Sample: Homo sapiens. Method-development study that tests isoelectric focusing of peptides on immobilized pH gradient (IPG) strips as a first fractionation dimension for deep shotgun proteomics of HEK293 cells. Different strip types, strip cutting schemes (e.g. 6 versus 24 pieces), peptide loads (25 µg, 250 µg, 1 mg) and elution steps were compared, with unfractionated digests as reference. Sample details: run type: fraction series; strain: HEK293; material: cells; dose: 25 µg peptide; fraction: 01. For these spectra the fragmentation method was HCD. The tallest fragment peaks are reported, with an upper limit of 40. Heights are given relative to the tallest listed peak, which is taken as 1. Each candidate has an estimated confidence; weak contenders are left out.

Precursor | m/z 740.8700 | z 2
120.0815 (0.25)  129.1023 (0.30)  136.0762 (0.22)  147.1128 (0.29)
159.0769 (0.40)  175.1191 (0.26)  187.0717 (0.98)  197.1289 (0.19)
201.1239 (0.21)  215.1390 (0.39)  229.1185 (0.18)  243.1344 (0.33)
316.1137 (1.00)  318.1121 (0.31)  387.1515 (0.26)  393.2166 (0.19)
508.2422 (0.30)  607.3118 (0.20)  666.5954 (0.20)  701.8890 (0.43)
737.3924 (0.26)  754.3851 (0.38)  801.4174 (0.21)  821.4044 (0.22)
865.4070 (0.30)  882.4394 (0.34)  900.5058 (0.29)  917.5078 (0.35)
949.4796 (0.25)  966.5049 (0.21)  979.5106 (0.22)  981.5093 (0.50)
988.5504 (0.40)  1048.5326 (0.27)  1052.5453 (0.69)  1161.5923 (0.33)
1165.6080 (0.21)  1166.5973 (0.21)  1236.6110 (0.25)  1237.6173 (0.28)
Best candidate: GEEIAVQFVDM(+15.99)VK (prob. 0.99)
Elemental formula: C65H105N15O22S | Calculated mass: 1479.7279 Da | Precursor mass error: -1.7 ppm | Bond coverage: 10 of 12 | Neutral mass: 1479.725 Da | Residues whose order the peaks leave open: G1-E2, M11-V12
Peak labels: 147.1128 = y1, 393.2166 = y3, 508.2422 = y4, 607.3118 = y5, 754.3851 = y6, 882.4394 = y7, 981.5093 = y8, 1052.5453 = y9, 187.0717 = b2, 316.1137 = b3, 129.1023 = y1-H2O, 865.4070 = y7-NH3, 917.5078 = y8-CH4SO, 988.5504 = y9-CH4SO, 159.0769 = a2, 215.1390 = int. EI-CO, 243.1344 = int. EI, 120.0815 = imm. F